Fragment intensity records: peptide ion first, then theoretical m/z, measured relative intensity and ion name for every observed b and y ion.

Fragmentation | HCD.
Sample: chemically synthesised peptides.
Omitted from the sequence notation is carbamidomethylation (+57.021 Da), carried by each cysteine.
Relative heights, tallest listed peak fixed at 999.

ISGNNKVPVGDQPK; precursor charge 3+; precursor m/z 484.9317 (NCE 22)
201.123	170	b(2)
244.166	30	y(2)
307.666	40	b(6) 2+
357.201	200	b(7) 2+
370.701	719	y(7) 2+
372.224	20	y(3)
405.727	100	b(8) 2+
420.235	30	y(8) 2+
455.261	50	b(9) 2+
486.231	10	b(5)
541.304	30	y(10) 2+
544.273	220	y(5)
598.325	30	y(11) 2+
614.326	170	b(6)
626.836	629	y(12) 2+
643.341	90	y(6)
670.352	999	y(13) 2+
713.394	300	b(7)
740.394	629	y(7)
839.462	20	y(8)

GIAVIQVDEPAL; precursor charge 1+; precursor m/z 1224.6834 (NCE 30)
171.113	100	b(2)
203.139	30	y(2)
242.150	779	b(3)
300.192	300	y(3)
341.218	999	b(4)
429.234	40	y(4)
454.302	270	b(5)
582.361	200	b(6)
681.429	140	b(7)
796.456	70	b(8)
925.499	60	b(9)

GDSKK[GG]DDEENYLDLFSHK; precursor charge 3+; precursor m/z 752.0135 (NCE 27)
147.113	80	y(1)
173.056	40	b(2)
260.088	20	b(3)
284.172	90	y(2)
371.204	190	y(3)
373.695	10	y(6) 2+
430.237	70	y(7) 2+
495.212	30	b(8) 2+
511.769	60	y(8) 2+
518.272	210	y(4)
559.733	100	b(9) 2+
568.790	90	y(9) 2+
616.755	190	b(10) 2+
630.321	70	b(5)
631.356	240	y(5)
633.312	40	y(10) 2+
697.833	30	y(11) 2+
698.287	250	b(11) 2+
745.348	90	b(6)
746.383	999	y(6)
754.829	70	b(12) 2+
755.346	70	y(12) 2+
812.342	100	b(13) 2+
812.860	70	y(13) 2+
859.467	779	y(7)
868.884	40	b(14) 2+
933.929	70	y(14) 2+
942.418	20	b(15) 2+
989.417	80	b(8)
997.976	20	y(15) 2+
1022.531	300	y(8)
1041.492	30	y(16) 2+
1118.460	120	b(9)
1136.573	180	y(9)
1232.503	70	b(10)
1265.616	50	y(10)

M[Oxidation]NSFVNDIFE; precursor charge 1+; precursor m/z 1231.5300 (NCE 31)
262.086	999	b(2)
295.129	120	y(2)
349.118	639	b(3)
496.186	490	b(4)
595.254	310	b(5)
709.297	110	b(6)
824.324	240	b(7)

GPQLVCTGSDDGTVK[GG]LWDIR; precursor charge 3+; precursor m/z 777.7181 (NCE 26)
155.081	90	b(2)
175.119	160	y(1)
283.140	440	b(3)
288.203	819	y(2)
396.224	519	b(4)
403.230	280	y(3)
472.769	130	y(6) 2+
495.293	500	b(5)
522.303	130	y(7) 2+
572.827	50	y(8) 2+
589.309	549	y(4)
601.338	70	y(9) 2+
655.323	100	b(6)
658.852	80	y(10) 2+
702.393	559	y(5)
756.371	130	b(7)
759.881	60	y(12) 2+
788.392	250	y(13) 2+
815.380	60	b(15) 2+
838.916	310	y(14) 2+
871.923	30	b(16) 2+
918.931	999	y(15) 2+
944.531	519	y(6)
968.465	709	y(16) 2+
1015.451	40	b(10)
1022.476	80	b(18) 2+
1025.007	350	y(17) 2+
1043.600	170	y(7)
1089.036	100	y(18) 2+
1130.478	50	b(11)
1144.647	50	y(8)
1201.669	110	y(9)
1288.547	70	b(13)
1316.696	50	y(10)
1387.616	60	b(14)
1575.776	40	y(13)
1676.824	40	y(14)

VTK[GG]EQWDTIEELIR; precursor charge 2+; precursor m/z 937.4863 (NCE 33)
175.119	220	y(1)
201.123	40	b(2)
288.203	90	y(2)
401.287	160	y(3)
443.261	170	b(3)
530.330	190	y(4)
572.304	140	b(4)
659.372	290	y(5)
772.456	150	y(6)
837.428	200	y(12) 2+
873.504	529	y(7)
886.442	60	b(6)
887.952	110	y(13) 2+
988.531	839	y(8)
1174.610	999	y(9)
1302.669	829	y(10)
1431.711	719	y(11)
1673.849	80	y(12)